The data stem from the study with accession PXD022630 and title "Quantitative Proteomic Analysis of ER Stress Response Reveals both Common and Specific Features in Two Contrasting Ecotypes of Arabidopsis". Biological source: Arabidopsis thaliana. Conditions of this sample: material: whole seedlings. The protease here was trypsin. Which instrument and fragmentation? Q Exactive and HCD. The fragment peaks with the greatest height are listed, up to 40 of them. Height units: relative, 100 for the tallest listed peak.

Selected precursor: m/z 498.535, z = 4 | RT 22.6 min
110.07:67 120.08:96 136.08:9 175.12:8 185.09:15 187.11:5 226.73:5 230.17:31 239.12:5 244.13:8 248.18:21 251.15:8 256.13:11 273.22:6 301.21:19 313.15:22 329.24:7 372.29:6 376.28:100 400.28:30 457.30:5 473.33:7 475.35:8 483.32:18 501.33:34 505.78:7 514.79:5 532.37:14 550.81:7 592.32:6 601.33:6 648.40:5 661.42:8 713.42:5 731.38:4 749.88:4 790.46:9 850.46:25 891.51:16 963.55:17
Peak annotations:
- y1, 376.28
- y2, 475.35
- y3, 532.37
- y4, 661.42
- y5, 790.46
- y6, 891.51
- y7^2+, 514.79
- b1, 301.21
- b2, 400.28
- b3, 501.33
- b4, 648.40
- b6, 850.46
- b7, 963.55
- b8^2+, 550.81
- b9^2+, 601.33
- y7-H2O^2+, 505.78
- b3-H2O, 483.32
- b9-H2O^2+, 592.32
- b12-H2O^2+, 749.88
- a1, 273.22
- a2, 372.29
- a3, 473.33
- int. HT, 239.12
- int. LH, 251.15
- Imm-H, 110.07
- Imm-F, 120.08
- tag ion, 230.17
Hits:
* (tmt)-AVTFSDLHTEEGVK(tmt) (99%)
Modified residues: a TMT 6/10/11-plex tag on the N-terminus and a TMT 6/10/11-plex tag on K14
Molecular formula: C83[13C]8H145N19[15N]2O28
Monoisotopic mass: 1990.0777 Da
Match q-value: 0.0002
Precursor neutral mass: 1990.111 Da
Stretches of unproven order: S5-D6